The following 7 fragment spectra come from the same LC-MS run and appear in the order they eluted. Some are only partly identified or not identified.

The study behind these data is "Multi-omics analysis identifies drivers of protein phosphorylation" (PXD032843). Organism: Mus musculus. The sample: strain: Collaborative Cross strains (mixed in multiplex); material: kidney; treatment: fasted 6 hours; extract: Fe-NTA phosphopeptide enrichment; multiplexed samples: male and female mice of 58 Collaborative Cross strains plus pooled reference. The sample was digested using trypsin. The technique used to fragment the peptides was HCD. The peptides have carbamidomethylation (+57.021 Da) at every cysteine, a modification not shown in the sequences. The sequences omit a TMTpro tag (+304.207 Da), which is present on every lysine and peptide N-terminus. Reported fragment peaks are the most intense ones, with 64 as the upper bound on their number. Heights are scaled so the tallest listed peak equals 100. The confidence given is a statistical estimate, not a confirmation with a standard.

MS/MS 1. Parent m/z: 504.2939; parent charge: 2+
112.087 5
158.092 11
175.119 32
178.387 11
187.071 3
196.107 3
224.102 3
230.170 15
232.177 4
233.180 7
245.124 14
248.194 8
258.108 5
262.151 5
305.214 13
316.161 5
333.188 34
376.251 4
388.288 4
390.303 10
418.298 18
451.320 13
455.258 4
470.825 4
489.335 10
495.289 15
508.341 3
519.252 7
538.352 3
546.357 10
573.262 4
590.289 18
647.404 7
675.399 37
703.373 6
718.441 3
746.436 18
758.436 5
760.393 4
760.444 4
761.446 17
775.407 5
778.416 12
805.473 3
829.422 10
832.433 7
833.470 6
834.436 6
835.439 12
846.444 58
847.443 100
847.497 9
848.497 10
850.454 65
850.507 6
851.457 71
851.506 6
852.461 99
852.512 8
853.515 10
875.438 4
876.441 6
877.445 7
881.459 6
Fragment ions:
ion	m/z
y1 +R	175.12
y2 +S	262.15
y3 +A	333.19
y5 +GE	519.25
y6 +A	590.29
b1 +I	418.30
b2 +A	489.34
b3 +G	546.36
b4 +E	675.40
b5 +A	746.44
b6 +S	833.47
y1-17	158.09
y2-17	245.12
y3-17	316.16
y6-17	573.26
a1	390.30
a4	647.40
a5	718.44
a6	805.47
prec-18^2	495.29
internal AGE	258.11
imm(R-17)	112.09
whole tag	305.21
Sequence: IAGEASR
Probability correct: 90%
Theoretical neutral mass: 1006.5732 Da; Bonds covered: 6 of 6

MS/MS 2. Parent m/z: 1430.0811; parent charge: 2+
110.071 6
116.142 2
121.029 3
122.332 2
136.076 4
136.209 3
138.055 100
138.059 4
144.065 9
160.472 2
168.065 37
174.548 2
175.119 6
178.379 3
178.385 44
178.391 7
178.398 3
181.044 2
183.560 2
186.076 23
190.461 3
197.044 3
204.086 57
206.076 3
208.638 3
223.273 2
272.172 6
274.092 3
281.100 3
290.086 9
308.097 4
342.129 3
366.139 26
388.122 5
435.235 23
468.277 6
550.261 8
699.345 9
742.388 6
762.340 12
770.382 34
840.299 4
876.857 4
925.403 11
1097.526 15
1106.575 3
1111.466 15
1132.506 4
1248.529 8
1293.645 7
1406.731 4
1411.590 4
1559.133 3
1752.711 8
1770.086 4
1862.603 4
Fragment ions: nothing assigned
Sequence: no peptide assigned

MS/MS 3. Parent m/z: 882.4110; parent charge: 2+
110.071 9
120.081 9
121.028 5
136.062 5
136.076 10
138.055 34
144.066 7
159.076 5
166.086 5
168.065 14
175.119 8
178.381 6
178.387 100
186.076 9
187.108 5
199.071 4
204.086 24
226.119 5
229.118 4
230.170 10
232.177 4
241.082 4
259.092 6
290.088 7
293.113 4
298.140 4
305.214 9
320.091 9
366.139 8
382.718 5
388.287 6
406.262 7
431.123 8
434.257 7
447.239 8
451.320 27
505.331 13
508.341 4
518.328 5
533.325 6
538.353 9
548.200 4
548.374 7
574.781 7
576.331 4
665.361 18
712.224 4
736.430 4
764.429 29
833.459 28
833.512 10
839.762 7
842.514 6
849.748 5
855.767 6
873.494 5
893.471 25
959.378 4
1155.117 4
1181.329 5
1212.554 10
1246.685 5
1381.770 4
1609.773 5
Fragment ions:
ion	m/z
y1 +F	166.09
b1 +T	406.26
b2 +V	505.33
b3 +C	665.36
b4 +V	764.43
b5 +E	893.47
b8 +M(ox)GD	1212.55
a4	736.43
imm(F)	120.08
whole tag	305.21
Sequence: TVCVEM(ox)GDVESAF
Probability correct: 95%
Theoretical neutral mass: 1762.8078 Da; Bonds covered: 7 of 12; Protein match: 4-trimethylaminobutyraldehyde dehydrogenase (Aldh9a1, Q9JLJ2)

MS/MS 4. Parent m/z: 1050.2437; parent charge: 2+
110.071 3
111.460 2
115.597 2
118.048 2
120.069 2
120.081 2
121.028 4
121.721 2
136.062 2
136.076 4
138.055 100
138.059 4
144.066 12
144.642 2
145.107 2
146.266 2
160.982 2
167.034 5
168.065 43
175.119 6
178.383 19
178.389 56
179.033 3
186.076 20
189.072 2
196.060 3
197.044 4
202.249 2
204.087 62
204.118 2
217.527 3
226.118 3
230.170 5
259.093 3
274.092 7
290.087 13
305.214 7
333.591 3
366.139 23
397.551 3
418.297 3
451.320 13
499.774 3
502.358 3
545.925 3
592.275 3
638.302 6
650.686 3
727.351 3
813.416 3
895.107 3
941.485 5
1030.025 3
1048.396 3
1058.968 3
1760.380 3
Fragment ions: nothing assigned
Sequence: unidentified

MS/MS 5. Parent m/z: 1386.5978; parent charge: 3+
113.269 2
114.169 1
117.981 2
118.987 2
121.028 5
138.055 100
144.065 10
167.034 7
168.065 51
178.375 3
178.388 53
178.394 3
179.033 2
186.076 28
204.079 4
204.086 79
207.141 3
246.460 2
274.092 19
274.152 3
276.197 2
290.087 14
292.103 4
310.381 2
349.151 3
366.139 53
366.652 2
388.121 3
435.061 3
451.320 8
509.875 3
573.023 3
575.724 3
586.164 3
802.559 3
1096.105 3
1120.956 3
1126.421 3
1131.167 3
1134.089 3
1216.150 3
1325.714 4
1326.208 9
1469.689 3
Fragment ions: nothing assigned
Sequence: no reliable match

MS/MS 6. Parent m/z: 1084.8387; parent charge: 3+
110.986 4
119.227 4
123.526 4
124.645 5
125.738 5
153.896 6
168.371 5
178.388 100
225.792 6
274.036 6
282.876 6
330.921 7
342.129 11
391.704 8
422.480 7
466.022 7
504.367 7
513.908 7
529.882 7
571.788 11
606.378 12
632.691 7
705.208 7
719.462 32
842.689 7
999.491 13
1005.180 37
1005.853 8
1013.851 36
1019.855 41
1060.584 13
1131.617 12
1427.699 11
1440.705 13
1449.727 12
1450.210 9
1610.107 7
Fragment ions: nothing assigned
Sequence: unknown

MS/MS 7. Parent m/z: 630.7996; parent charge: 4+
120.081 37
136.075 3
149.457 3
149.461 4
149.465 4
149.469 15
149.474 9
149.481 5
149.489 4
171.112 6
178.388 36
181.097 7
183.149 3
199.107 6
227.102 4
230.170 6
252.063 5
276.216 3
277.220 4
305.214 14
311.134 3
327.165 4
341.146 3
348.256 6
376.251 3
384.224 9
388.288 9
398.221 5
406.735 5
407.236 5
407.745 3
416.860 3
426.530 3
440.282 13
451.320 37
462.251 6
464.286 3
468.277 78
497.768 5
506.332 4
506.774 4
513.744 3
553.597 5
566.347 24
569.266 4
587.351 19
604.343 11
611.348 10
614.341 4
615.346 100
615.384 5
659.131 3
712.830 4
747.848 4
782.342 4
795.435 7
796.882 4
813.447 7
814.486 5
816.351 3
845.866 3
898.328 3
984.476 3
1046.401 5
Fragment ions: nothing assigned
Sequence: none found